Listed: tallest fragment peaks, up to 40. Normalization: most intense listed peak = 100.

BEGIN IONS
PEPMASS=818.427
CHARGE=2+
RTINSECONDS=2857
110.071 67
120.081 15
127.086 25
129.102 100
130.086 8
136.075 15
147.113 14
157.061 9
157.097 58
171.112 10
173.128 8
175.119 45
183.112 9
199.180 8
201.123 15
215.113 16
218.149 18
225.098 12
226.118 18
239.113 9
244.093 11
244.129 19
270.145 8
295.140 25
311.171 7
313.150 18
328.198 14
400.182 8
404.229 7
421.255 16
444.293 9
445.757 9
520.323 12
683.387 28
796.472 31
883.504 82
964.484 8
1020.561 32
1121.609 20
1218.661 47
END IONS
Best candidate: [Carbamyl]-ISSSPTHSLYVFVR - 99%
Calculated monoisotopic mass: 1634.8417 Da | Intensity explained: 78% | Protein: Dedicator of cytokinesis protein 2 (DOCK2, Q92608) | Taxon: Homo sapiens | Precursor neutral mass: 1634.839 Da | Order taken from the database: F12-V13
Assigned peaks: 175.119 [y1], 421.255 [y3], 520.323 [y4], 683.387 [y5], 796.472 [y6], 883.504 [y7], 1020.561 [y8], 1121.609 [y9], 1218.661 [y10], 157.097 [b1], 244.129 [b2], 404.229 [y3-17], 226.118 [b2-18], 313.150 [b3-18], 400.182 [b4-18], 129.102 [a1], 173.128 [int SL-28], 183.112 [int SL-18], 201.123 [int SL], 225.098 [int HS], 239.113 [int TH], 110.071 [imm H], 120.081 [imm F], 136.075 [imm Y]

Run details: The specimen is from Homo sapiens. Conditions of this sample: clinical group: histologically normal; time: adult; material: monocytes; extract: basic reversed-phase peptide fractionation; method: basic reversed-phase fractionation, LTQ Orbitrap Velos; fraction: 01. Enzymatic digestion was performed using trypsin. Fragmentation method: HCD.